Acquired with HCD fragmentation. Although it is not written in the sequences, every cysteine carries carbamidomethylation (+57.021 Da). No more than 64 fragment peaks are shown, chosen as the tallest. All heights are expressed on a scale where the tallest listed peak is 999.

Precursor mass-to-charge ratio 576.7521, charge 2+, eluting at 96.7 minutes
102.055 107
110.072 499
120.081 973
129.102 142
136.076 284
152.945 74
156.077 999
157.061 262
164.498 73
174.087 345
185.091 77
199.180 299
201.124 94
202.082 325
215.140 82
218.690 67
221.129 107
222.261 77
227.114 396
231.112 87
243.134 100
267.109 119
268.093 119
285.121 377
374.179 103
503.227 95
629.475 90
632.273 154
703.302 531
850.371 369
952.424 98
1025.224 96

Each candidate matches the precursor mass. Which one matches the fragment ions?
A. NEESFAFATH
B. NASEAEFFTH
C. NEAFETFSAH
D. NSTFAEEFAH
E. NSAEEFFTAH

(D)
Ion types: b and y; matched: 1 for A, 1 for B, 2 for C, 8 for D and 3 for E.

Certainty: 99%
Annotated peaks: 156.08 y1, 227.11 y2, 374.18 y3, 503.23 y4, 632.27 y5, 703.30 y6, 850.37 y7, 202.08 b2, 285.12 b3-18, 174.09 a2, 102.06 Imm-E, 110.07 Imm-H, 120.08 Imm-F